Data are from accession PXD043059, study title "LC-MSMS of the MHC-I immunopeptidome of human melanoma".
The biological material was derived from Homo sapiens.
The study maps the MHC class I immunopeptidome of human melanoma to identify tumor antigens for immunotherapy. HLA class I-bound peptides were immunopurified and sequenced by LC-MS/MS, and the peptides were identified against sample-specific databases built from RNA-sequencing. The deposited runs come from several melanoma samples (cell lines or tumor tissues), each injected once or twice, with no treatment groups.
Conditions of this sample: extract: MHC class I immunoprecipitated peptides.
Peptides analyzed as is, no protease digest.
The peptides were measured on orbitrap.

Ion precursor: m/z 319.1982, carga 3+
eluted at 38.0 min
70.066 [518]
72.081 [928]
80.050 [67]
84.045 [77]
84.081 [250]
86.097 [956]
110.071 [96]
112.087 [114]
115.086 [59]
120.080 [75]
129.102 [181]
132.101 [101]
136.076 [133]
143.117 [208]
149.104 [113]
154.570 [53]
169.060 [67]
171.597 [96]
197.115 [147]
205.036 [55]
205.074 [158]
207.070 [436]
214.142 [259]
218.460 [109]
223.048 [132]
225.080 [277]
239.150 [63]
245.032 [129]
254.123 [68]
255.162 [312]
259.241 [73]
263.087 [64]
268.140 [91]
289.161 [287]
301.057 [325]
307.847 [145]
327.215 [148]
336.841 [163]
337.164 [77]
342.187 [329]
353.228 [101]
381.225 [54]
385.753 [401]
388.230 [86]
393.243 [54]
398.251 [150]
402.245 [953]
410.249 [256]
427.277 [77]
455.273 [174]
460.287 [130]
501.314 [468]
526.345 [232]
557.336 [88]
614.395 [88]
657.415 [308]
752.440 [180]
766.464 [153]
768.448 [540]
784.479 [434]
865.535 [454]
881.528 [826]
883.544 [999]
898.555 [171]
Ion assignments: {"y1 +L": 132.101, "y3 +NR": 402.245, "y4 +V": 501.314, "y5 +I": 614.395, "y6^2 +R": 385.753, "y7 +Q": 898.555, "b3 +GQR": 342.187, "b3^2": 171.597, "b4 +I": 455.273, "y7-17": 881.528, "b2-17": 169.060, "a4": 427.277, "internal QRI": 398.251, "imm V": 72.081, "imm Q-17": 84.045, "imm L/I": 86.097, "imm R-17": 112.087}
Likeliest peptide: GQRIVNRL
Reliability: 99%
Other contenders: none
Modifications: none | Calculated monoisotopic mass: 954.5723 Da | Matched intensity: 39% | Cleavages seen: 6 of 7 | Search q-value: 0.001 | Taxon: Homo sapiens | Precursor neutral mass: 954.573 Da | Order not shown by the fragments: N6-R7